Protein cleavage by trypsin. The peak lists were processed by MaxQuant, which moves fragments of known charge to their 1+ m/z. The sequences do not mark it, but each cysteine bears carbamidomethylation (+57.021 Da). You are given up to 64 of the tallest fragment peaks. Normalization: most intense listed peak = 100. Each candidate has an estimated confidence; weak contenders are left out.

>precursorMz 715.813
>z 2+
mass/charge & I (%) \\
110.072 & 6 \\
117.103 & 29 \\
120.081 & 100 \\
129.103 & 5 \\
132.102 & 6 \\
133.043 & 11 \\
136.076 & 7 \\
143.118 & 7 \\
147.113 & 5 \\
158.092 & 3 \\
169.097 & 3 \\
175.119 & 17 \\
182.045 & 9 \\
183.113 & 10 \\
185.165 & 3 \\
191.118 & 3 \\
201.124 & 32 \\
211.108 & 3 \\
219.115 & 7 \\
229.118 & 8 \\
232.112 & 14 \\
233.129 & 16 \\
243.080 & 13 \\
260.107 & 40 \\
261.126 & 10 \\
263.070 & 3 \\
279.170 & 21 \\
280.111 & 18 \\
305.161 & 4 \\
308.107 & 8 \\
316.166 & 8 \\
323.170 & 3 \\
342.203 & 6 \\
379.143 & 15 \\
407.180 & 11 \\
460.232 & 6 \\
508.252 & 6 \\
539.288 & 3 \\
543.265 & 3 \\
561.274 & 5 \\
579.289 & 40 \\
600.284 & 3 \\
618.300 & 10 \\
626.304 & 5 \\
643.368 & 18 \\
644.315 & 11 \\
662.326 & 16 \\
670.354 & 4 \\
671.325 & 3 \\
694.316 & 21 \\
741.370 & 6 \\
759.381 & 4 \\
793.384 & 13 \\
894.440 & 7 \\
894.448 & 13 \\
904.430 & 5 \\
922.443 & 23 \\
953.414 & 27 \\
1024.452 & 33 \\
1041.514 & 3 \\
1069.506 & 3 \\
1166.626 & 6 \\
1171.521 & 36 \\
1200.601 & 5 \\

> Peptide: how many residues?
Length: 12 residues.

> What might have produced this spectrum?
#1 VCFACVDAGEFR - very high

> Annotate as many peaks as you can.
mz,ion
175.119,y1
508.252,y4
579.289,y5
694.316,y6
793.384,y7
953.414,y8
1024.452,y9
1171.521,y10
260.107,b2
407.180,b3
158.092,y1-NH3
305.161,y2-NH3
561.274,y5-H2O
232.112,a2
280.111,internal CF-CO
308.107,internal CF
379.143,internal CFA
120.081,imm(F)
133.043,imm(C(cam))